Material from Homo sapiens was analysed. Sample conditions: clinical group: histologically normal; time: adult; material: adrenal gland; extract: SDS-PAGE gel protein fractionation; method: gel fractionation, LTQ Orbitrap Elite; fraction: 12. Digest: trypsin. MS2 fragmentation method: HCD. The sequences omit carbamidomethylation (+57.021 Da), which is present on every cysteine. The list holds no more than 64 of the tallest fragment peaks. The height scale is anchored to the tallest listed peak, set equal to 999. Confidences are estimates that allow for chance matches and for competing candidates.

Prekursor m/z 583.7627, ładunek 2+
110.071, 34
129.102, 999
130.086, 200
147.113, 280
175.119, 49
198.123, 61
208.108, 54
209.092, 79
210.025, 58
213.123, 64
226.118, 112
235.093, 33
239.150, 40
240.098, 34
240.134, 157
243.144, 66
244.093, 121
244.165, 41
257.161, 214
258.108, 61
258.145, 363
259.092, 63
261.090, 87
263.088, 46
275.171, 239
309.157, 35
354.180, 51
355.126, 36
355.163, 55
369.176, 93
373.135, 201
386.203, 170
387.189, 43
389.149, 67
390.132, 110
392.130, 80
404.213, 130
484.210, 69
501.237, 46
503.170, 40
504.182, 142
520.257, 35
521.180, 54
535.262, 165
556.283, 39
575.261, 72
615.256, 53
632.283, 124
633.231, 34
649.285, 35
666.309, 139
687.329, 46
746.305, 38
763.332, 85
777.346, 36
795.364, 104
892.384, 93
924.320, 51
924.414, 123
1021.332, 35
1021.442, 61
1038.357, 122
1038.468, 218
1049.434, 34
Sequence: KNEEMMEQK, probability 99%
Modifications: none; Molecular formula: C46H79N13O18S2; Protein match: Guanylate-binding protein 2 (GBP2, P32456); Taxon: Homo sapiens; Precursor neutral mass: 1165.511 Da; Residues whose order the peaks leave open: K1-N2
Marked peaks:
  129.102 y1-H2O+
  130.086 y1-NH3+
  147.113 y1+
  226.118 b2-NH3+
  243.144 b2+
  257.161 y2-H2O+
  258.145 y2-NH3+
  275.171 y2+
  354.180 b3-H2O+
  355.126 int. NEE-H2O
  355.163 b3-NH3+
  373.135 int. NEE
  386.203 y3-H2O+
  387.189 y3-NH3+
  389.149 int. MEQ
  390.132 int. EEM
  392.130 int. EMM
  404.213 y3+
  484.210 b4-NH3+
  501.237 b4+
  535.262 y4+
  615.256 b5-NH3+
  632.283 b5+